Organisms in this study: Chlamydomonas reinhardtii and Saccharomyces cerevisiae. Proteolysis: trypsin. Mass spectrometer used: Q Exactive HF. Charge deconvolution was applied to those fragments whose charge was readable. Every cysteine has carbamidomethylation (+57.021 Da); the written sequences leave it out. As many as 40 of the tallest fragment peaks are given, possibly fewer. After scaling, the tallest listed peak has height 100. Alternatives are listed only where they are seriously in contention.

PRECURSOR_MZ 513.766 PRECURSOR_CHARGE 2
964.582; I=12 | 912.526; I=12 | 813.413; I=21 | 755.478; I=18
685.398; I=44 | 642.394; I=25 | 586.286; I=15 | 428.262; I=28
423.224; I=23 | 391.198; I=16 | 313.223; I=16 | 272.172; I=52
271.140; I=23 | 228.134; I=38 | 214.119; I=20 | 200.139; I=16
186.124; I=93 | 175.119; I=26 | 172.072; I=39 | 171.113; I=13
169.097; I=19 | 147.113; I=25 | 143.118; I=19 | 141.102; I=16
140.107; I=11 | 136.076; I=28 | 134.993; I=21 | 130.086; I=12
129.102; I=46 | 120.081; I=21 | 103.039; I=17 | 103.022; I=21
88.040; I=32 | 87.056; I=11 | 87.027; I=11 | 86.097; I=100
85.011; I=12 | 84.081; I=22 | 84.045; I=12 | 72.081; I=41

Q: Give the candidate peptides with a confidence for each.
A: {"NVNLYFEK": "high, 98%"}

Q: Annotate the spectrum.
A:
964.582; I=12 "n/a" | 912.526; I=12 "n/a" | 813.413; I=21 "y6" | 755.478; I=18 "n/a"
685.398; I=44 "n/a" | 642.394; I=25 "n/a" | 586.286; I=15 "y4" | 428.262; I=28 "n/a"
423.224; I=23 "y3" | 391.198; I=16 "internal NLY" | 313.223; I=16 "n/a" | 272.172; I=52 "n/a"
271.140; I=23 "n/a" | 228.134; I=38 "n/a" | 214.119; I=20 "b2" | 200.139; I=16 "n/a"
186.124; I=93 "a2" | 175.119; I=26 "n/a" | 172.072; I=39 "n/a" | 171.113; I=13 "n/a"
169.097; I=19 "n/a" | 147.113; I=25 "y1" | 143.118; I=19 "n/a" | 141.102; I=16 "n/a"
140.107; I=11 "n/a" | 136.076; I=28 "imm. Y" | 134.993; I=21 "n/a" | 130.086; I=12 "y1-NH3"
129.102; I=46 "y1-H2O" | 120.081; I=21 "imm. F" | 103.039; I=17 "n/a" | 103.022; I=21 "n/a"
88.040; I=32 "n/a" | 87.056; I=11 "a1" | 87.027; I=11 "n/a" | 86.097; I=100 "imm. L/I"
85.011; I=12 "n/a" | 84.081; I=22 "imm. K-NH3" | 84.045; I=12 "imm. E-H2O" | 72.081; I=41 "imm. V"

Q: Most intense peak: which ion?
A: That's imm. L/I at m/z 86.097, in other words the immonium ion of leucine or isoleucine.